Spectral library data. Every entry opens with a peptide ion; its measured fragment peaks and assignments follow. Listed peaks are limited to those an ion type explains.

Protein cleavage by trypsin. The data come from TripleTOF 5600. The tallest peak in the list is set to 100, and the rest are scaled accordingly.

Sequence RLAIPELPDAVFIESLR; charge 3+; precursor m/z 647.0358
BEGIN PEAKS
- (213.087 13%) = internal PD
- (233.167 6%) = internal FI-CO
- (261.161 6%) = internal FI
- (284.122 27%) = internal PDA
- (375.237 15%) = y3
- (397.253 13%) = b7 2+
- (454.318 19%) = b4
- (504.274 19%) = y4
- (573.821 15%) = y10 2+
- (617.360 44%) = y5
- (652.408 14%) = a6
- (661.882 11%) = b12 2+
- (680.411 100%) = b6
- (764.429 76%) = y6
- (793.490 57%) = b7
- (863.489 28%) = y7
- (934.544 12%) = y8
- (1005.553 17%) = b9
- (1049.573 13%) = y9
- (1076.613 16%) = b10
- (1146.601 49%) = y10
- (1175.666 14%) = b11
- (1435.822 7%) = b13
END PEAKS
Conf.: 99%

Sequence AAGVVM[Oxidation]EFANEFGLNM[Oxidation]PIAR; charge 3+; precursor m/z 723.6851
BEGIN PEAKS
- (120.080 24%) = Imm-F
- (246.155 21%) = y2
- (271.173 22%) = a4
- (277.082 11%) = internal M[Oxidation]E
- (299.170 23%) = b4
- (376.154 11%) = internal VM[Oxidation]E
- (456.293 88%) = y4
- (545.266 18%) = b6
- (603.323 28%) = y5
- (653.377 28%) = y6-CH4SO
- (674.323 13%) = b7
- (717.373 70%) = y6
- (821.381 19%) = b8
- (823.486 39%) = y8-CH4SO
- (830.463 26%) = y7
- (870.467 12%) = y8-NH3
- (887.482 14%) = y8
- (892.434 17%) = b9
- (970.549 16%) = y9-CH4SO
- (1006.461 24%) = b10
- (1034.535 19%) = y9
- (1117.507 11%) = b11-H2O
- (1135.508 59%) = b11
- (1339.619 16%) = b13
- (2169.033 100%) = parent
END PEAKS
Conf.: 99%

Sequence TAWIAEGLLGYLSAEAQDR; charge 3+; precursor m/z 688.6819
BEGIN PEAKS
- (136.076 16%) = Imm-Y
- (159.089 10%) = Imm-W
- (175.118 6%) = y1
- (290.147 6%) = y2
- (359.168 16%) = b3
- (418.205 11%) = y3
- (472.249 7%) = b4
- (489.238 31%) = y4
- (600.261 5%) = y5-H2O
- (618.284 34%) = y5
- (672.330 7%) = b6
- (729.356 9%) = b7
- (776.353 100%) = y7
- (824.429 6%) = b8-H2O
- (842.432 15%) = b8
- (889.447 22%) = y8
- (955.502 5%) = b9
- (994.524 6%) = b10-H2O
- (1012.540 15%) = b10
- (1052.488 8%) = y9
- (1109.528 20%) = y10
- (1175.608 12%) = b11
- (1222.581 5%) = y11
- (1288.718 6%) = b12
- (1375.721 9%) = b13
- (1891.956 8%) = y17
END PEAKS
Conf.: 99%